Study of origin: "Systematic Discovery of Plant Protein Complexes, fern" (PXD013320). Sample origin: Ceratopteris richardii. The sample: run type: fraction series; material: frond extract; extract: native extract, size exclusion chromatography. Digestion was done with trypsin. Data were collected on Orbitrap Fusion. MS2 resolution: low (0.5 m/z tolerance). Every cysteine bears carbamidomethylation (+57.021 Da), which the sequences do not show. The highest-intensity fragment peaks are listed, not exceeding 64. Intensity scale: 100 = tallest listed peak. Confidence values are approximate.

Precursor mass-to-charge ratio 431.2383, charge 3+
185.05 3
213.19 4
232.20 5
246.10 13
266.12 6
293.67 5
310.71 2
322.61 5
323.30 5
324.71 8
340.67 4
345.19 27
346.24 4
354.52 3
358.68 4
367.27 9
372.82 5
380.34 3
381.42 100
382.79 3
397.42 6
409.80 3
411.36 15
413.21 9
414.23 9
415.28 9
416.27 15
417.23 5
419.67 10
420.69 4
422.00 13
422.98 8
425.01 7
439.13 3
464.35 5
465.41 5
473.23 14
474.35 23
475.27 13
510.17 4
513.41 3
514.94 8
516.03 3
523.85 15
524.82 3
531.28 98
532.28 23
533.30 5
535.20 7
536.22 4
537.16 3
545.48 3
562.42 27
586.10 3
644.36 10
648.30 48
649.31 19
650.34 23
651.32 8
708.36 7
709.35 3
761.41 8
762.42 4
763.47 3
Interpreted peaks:
246.10,y2
345.19,y3
416.27,y4
531.28,y5
266.12,y5^2
644.36,y6
535.20,b4
648.30,b5
324.71,b5^2
761.41,b6
381.42,b6^2
474.35,b8^2
523.85,b9^2
514.94,b9-H2O^2
417.23,y4 isotope
532.28,y5 isotope
649.31,b5 isotope
762.42,b6 isotope
Sequence: KEYNLLDAVAR 0.99
Modifications: none; Elemental formula: C57H94N16O18; Bonds covered: 6 of 10; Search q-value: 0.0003; Neutral mass: 1290.693 Da